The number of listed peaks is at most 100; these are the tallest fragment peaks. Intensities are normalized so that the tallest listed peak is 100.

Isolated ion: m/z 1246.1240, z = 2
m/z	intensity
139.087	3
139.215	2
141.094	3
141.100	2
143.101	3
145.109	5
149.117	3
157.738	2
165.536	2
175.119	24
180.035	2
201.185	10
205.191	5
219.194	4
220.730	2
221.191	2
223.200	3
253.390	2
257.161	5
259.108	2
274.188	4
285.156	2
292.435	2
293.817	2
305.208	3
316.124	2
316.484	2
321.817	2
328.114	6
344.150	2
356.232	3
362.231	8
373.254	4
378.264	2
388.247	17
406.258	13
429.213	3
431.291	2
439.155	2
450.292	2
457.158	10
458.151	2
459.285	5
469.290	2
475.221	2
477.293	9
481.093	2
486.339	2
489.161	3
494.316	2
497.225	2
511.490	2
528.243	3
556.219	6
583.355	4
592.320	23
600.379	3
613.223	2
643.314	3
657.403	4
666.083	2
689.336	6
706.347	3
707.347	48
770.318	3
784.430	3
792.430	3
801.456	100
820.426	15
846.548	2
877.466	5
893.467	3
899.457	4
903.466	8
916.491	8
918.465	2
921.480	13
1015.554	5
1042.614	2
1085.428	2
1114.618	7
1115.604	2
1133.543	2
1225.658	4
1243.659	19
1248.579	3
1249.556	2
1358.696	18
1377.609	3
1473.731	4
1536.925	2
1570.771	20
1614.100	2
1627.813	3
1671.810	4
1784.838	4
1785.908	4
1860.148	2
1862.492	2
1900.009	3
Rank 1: [+304.2054]-TADDLTPDDEVVDGSGNIVVR, probability 99%
Modifications: an iTRAQ 8-plex tag on the N-terminus | Formula: C97[13C]7H171N28[15N]O41 | Calculated mass: 2490.2392 Da | Precursor error: -2.3 ppm | Matched intensity: 71% | Cleavages seen: 19 of 20 | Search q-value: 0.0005 | Source protein: Uncharacterized protein (PTTT1_LOCUS47041, A0A8J9SHR0) | Location: 88-108 | Species: Phaeodactylum tricornutum | Neutral mass: 2490.233 Da | Residues whose order the peaks leave open: G14-S15
Fragment assignments: 175.12: y1 +R | 274.19: y2 +V | 373.25: y3 +V | 486.34: y4 +I | 600.38: y5 +N | 657.40: y6 +G | 801.46: y8 +GS | 916.49: y9 +D | 1015.55: y10 +V | 1114.62: y11 +V | 1243.66: y12 +E | 1358.70: y13 +D | 1473.73: y14 +D | 1570.77: y15 +P | 1671.81: y16 +T | 406.26: b1 +[+304.2054]-T | 477.29: b2 +A | 592.32: b3 +D | 707.35: b4 +D | 820.43: b5 +L | 921.48: b6 +T | 1133.54: b8 +PD | 1248.58: b9 +D | 1377.61: b10 +E | 257.16: y2-17 | 356.23: y3-17 | 583.36: y5-17 | 784.43: y8-17 | 899.46: y9-17 | 1225.66: y12-18 | 459.29: b2-18 | 689.34: b4-18 | 903.47: b6-18 | 378.26: a1 | 285.16: int(GNI) | 316.12: int(GSGN) | 328.11: int(PDD) | 457.16: int(PDDE) | 556.22: int(PDDEV)

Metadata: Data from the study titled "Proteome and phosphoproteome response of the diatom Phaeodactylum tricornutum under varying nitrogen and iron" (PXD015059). Taxonomy: Phaeodactylum tricornutum. Conditions of this sample: material: cells. The sample was digested using trypsin. Run on LTQ Orbitrap Velos.